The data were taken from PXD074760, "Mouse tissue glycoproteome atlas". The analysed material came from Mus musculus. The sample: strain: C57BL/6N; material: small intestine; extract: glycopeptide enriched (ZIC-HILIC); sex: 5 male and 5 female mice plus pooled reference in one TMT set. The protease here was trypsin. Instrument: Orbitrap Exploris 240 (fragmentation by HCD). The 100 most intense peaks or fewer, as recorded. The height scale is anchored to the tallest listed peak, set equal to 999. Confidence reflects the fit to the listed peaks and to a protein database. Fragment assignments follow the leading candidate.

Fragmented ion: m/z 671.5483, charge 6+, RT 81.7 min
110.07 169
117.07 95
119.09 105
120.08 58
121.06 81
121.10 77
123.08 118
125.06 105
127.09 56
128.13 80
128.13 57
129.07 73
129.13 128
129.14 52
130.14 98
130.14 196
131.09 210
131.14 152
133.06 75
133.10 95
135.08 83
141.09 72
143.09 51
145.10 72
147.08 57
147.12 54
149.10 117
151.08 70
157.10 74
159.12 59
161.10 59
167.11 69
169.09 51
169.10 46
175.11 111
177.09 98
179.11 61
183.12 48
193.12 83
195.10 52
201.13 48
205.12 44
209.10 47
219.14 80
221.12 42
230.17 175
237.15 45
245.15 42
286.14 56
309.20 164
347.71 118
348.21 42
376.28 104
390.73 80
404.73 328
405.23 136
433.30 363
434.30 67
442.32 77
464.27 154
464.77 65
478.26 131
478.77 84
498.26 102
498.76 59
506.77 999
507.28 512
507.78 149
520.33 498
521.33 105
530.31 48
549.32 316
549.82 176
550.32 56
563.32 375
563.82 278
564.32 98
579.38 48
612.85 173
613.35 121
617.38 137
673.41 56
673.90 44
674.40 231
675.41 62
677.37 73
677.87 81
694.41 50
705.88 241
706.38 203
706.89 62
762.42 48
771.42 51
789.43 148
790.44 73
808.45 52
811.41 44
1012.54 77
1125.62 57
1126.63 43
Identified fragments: 376.28 = y1+ +K[TMT6plex], 433.30 = y2+ +G, 520.33 = y3+ +S, 617.38 = y4+ +P, 309.20 = y4++, 674.40 = y5+ +G, 789.43 = y6+ +D, 442.32 = b2+ +[TMT6plex]-VI, 579.38 = b3+ +H, 694.41 = b4+ +D, 347.71 = b4++, 808.45 = b5+ +N, 404.73 = b5++, 478.26 = b6++ +F, 1012.54 = b7+ +G, 506.77 = b7++, 1125.62 = b8+ +I, 563.32 = b8++, 612.85 = b9++ +V, 677.37 = b10++ +E, 705.88 = b11++ +G, 762.42 = b12++ +L, 771.42 = y6-H2O+, 498.26 = b7-NH3++, 209.10 = int HA, 286.14 = int VEG, 673.41 = int K[TMT6plex]TVD, 110.07 = immonium H, 120.08 = immonium F, 230.17 = cleaved tag, 128.13 = reporter, 128.13 = reporter, 129.13 = reporter, 129.14 = reporter, 130.14 = reporter, 130.14 = reporter, 131.14 = reporter, 348.21 = b4++ isotope, 405.23 = b5++ isotope, 434.30 = y2+ isotope, 478.77 = b6++ isotope, 498.76 = b7-NH3++ isotope, 507.28 = b7++ isotope, 507.78 = b7++ 2nd isotope, 521.33 = y3+ isotope, 563.82 = b8++ isotope, 564.32 = b8++ 2nd isotope, 613.35 = b9++ isotope, 675.41 = y5+ isotope, 677.87 = b10++ isotope, 706.38 = b11++ isotope, 706.89 = b11++ 2nd isotope, 790.44 = y6+ isotope, 1126.63 = b8+ isotope
Best match: [TMT6plex]-VIHDNFGIVEGLMTTVHAITATQK[TMT6plex]TVDGPSGK[TMT6plex]
Reliability: almost certain, 99%
Not ruled out: -
Calculated mass: 4023.2072 Da
Precursor error: +9.7 ppm
Matched intensity: 68%
Neutral mass: 4023.246 Da